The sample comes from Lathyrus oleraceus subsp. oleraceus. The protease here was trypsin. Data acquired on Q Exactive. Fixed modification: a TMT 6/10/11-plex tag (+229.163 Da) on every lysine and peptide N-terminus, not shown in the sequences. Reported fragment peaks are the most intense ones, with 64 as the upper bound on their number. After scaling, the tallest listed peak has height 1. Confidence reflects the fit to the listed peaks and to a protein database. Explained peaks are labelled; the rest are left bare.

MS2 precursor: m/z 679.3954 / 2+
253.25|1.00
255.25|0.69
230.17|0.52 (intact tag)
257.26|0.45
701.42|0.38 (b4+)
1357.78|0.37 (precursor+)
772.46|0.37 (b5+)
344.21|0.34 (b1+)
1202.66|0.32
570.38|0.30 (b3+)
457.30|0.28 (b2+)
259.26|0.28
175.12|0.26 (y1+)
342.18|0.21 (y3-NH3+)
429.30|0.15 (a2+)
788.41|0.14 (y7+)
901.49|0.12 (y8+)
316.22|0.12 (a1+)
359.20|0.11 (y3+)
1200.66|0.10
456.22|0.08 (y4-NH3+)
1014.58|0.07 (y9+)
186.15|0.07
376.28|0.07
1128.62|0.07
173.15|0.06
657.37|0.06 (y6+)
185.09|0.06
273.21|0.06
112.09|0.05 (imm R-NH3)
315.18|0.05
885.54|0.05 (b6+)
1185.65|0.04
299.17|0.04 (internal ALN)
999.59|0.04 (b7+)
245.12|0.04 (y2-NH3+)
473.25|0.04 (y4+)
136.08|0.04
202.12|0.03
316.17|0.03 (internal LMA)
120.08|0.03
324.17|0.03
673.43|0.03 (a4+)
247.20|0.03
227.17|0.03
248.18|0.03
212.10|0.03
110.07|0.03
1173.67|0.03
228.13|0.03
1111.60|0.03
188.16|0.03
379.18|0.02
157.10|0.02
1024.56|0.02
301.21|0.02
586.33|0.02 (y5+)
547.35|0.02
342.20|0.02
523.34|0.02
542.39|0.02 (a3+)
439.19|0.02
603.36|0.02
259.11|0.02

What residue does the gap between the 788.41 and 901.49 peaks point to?
Spacing 113.08 -> leucine or isoleucine (L/I), residue mass 113.08.

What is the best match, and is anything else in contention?
NILMALNPSR (99%)

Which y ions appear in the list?
y1, y3, y4, y5, y6, y7, y8 and y9.